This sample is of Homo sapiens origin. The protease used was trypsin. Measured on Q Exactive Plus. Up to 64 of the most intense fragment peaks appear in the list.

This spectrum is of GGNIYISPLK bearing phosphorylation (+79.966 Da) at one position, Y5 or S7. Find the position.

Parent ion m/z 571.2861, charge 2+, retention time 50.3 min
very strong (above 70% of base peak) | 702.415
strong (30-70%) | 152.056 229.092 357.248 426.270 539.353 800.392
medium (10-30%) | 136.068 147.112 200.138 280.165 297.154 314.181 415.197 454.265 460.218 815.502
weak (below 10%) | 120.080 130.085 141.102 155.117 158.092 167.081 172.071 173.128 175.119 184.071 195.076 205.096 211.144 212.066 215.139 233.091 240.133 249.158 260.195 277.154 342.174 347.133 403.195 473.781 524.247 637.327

The position is S7, as in GGNIYIS(+79.97)PLK. The observation of y4 at 524.247 and y5 at 637.327 is consistent with S7 and inconsistent with Y5.

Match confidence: confident
Peak assignments:
y1 +K	147.112
y2 +L	260.195
y3 +P	357.248
y4 +S(+79.97)	524.247
y5 +I	637.327
y6 +Y	800.392
b3 +GGN	229.092
b4 +I	342.174
y1-17	130.085
y4-98	426.270
y5-98	539.353
y6-98	702.415
y7-98	815.502
b3-17	212.066
a4	314.181
internal-GN	172.071
internal-PL	211.144
internal-IY-28	249.158
internal-IY	277.154